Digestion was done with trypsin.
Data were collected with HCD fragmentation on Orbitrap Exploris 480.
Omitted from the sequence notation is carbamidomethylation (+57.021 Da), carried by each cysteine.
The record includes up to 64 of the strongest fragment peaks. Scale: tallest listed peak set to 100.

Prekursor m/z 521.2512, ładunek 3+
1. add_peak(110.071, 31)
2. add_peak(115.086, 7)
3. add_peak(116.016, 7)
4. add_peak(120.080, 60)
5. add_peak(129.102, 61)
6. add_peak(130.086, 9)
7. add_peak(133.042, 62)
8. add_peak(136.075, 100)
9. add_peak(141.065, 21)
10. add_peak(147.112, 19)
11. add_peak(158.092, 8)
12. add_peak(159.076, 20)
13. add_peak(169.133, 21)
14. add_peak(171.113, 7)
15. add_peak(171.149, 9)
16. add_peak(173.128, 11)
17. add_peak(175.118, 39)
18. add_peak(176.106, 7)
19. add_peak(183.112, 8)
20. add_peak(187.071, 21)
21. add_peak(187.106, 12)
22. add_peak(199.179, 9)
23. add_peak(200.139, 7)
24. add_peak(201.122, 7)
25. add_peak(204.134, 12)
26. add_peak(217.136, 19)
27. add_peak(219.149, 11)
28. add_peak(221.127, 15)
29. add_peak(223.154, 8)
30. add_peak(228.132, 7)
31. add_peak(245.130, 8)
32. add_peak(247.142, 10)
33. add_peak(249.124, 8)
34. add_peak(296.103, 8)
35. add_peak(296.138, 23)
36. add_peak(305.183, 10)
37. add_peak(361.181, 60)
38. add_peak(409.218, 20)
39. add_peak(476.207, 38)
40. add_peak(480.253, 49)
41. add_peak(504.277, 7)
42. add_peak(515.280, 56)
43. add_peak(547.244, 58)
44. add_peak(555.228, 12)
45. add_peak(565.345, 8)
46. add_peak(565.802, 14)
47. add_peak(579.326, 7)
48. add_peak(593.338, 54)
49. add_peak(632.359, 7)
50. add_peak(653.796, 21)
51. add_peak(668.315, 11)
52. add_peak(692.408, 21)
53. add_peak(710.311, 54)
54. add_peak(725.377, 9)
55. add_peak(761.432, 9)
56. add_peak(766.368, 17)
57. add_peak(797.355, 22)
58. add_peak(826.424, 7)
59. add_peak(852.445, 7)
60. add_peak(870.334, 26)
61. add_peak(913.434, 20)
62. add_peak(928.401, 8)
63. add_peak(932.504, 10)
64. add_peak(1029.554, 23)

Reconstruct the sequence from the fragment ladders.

In neutral form, the 3+ precursor at m/z 521.2512 has a mass of 1560.732 Da.

Here is the y series, read from the C-terminus and starting from water plus a proton (19.018):
y1 175.118: +156.100 = R
y 361.181: +186.063 = a gap that could be W, or A + D, or E + G
y 476.207: +115.026 = D
y 547.244: +71.037 = A
y 710.311: +163.067 = Y
y 870.334: +160.023 = C(+57.02)
From the last y ion to the intact peptide (MH+): 691.41 = a gap, left open

b-ion series, N-terminus onward, starting at 1.007 (a proton):
b2 159.076: +158.069 = a gap that could be A + S, or G + T
b3 296.138: +137.062 = H
b4 409.218: +113.080 = L/I
b5 480.253: +71.035 = A
b6 593.338: +113.085 = L/I
b7 692.408: +99.070 = V
b8 852.445: +160.037 = C(+57.02)

So far the sequence reads <158.069>HLALVCYAD<186.063>R, with masses in place of the unread parts. Mass does not tell L from I, so L stands for either.

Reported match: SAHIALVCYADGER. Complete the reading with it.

158.069: SA, 158.069 by calculation
186.063: GE, 186.064 by calculation
Calculated mass 1560.735 Da; observed 1560.732 Da.

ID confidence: 99%
Matched peaks: 110.071 is Imm-H, 133.042 is Imm-C(cam), 136.075 is Imm-Y, 141.065 is b2-H2O, 158.092 is y1-NH3, 159.076 is b2, 175.118 is y1, 187.071 is internal-AD, 296.138 is b3, 361.181 is y3, 409.218 is b4, 476.207 is y4, 480.253 is b5, 547.244 is y5, 565.345 is a6, 593.338 is b6, 692.408 is b7, 710.311 is y6, 852.445 is b8, 870.334 is y7